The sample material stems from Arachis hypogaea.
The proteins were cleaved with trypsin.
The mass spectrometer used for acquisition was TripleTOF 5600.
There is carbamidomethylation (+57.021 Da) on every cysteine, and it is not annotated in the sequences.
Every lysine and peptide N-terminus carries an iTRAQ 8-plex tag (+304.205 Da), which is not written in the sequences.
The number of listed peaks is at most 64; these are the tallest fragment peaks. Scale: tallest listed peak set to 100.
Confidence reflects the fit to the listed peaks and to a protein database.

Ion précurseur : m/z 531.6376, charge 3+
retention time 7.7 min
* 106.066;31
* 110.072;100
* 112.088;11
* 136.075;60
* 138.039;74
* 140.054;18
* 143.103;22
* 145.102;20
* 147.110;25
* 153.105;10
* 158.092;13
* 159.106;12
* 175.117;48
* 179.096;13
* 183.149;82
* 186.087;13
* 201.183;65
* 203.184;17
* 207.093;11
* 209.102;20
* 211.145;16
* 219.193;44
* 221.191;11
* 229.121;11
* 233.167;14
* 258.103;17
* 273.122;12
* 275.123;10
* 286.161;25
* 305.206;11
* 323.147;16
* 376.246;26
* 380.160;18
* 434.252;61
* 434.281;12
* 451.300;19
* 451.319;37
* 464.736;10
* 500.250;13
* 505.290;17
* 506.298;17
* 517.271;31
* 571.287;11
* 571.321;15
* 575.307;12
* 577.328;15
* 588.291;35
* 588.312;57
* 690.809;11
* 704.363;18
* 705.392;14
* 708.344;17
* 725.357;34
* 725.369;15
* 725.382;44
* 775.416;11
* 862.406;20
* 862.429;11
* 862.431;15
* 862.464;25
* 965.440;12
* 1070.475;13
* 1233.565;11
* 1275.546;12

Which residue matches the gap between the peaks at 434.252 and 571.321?
gap=137.069; residue=histidine (H); residue mass=137.059

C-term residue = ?
Lysine, written K.

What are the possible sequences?
EHVEELTK
Match confidence: 0.95

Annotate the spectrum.
H immonium (110.07), b_2^2+ (286.16), b_1 (434.25), y_1 (451.32), b_5^2+ (464.74), b_2 (571.32)

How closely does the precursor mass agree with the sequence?
Error in ppm: -7.6 (calculated m/z 531.6416).

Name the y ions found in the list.
y1.

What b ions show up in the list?
b1, b2 and b5.